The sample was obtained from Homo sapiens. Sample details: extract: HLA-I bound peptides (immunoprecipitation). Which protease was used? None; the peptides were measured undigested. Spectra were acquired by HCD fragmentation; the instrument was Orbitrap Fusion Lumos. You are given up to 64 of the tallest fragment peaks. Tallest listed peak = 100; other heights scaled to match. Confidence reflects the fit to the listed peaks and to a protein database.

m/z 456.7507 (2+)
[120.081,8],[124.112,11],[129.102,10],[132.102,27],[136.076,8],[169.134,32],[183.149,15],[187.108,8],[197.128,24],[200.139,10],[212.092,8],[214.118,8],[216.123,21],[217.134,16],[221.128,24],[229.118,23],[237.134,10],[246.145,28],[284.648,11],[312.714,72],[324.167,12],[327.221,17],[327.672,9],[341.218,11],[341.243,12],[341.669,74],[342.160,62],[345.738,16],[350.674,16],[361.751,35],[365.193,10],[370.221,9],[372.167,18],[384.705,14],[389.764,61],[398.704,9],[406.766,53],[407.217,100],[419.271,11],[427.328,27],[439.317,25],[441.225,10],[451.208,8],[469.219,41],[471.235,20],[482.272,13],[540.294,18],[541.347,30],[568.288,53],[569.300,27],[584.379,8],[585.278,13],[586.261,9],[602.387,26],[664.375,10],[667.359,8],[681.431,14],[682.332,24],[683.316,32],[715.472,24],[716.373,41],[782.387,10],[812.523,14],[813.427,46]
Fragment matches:
120.08 → imm F
132.10 → y1
169.13 → a2
197.13 → b2
229.12 → y2-NH3
246.15 → y2
284.65 → b5²⁺
324.17 → SHV internal
372.17 → FSH internal
398.70 → y7-NH3²⁺
407.22 → y7²⁺
469.22 → PFSH internal
471.24 → FSHV internal
482.27 → y4
540.29 → a5
568.29 → b5
569.30 → y5
667.36 → b6
682.33 → PFSHVN internal
716.37 → y6
813.43 → y7
Candidate peptides:
1. VPFSHVNI [secure]
PTMs: none | Calculated monoisotopic mass: 911.4865 Da | Precursor error: +0.4 ppm | Explained intensity: 40% | Protein: ER membrane protein complex subunit 1 (EMC1, Q8N766) | Position in protein: 192-199